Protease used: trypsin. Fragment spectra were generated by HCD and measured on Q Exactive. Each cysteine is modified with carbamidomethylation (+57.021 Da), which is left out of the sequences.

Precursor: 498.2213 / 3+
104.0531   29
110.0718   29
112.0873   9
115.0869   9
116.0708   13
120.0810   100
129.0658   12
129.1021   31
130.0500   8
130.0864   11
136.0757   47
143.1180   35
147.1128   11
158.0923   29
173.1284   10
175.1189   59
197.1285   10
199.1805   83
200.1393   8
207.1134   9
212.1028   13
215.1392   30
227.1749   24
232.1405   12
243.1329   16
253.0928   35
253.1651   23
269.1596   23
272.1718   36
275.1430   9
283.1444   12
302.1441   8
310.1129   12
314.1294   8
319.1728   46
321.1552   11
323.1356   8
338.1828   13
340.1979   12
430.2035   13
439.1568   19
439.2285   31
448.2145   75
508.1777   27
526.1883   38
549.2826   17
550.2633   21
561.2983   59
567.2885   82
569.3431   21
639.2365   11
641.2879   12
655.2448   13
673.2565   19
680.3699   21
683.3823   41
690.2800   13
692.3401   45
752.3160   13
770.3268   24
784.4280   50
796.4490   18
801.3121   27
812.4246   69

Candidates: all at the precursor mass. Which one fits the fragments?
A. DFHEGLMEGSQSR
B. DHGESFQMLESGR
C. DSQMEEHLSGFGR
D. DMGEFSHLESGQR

B: DHGESFQMLESGR.

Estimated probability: 0.99
Fragment matches: 104.0531 imm(M); 110.0718 imm(H); 112.0873 imm(R-NH3); 120.0810 imm(F); 158.0923 y1-NH3; 175.1189 y1; 215.1392 int LE-CO; 232.1405 y2; 243.1329 int LE; 253.0928 b2; 302.1441 y3-NH3; 310.1129 b3; 319.1728 y3; 430.2035 y4-H2O; 439.1568 b4; 448.2145 y4; 508.1777 b5-H2O; 526.1883 b5; 561.2983 y5; 655.2448 b6-H2O; 673.2565 b6; 692.3401 y6; 801.3121 b7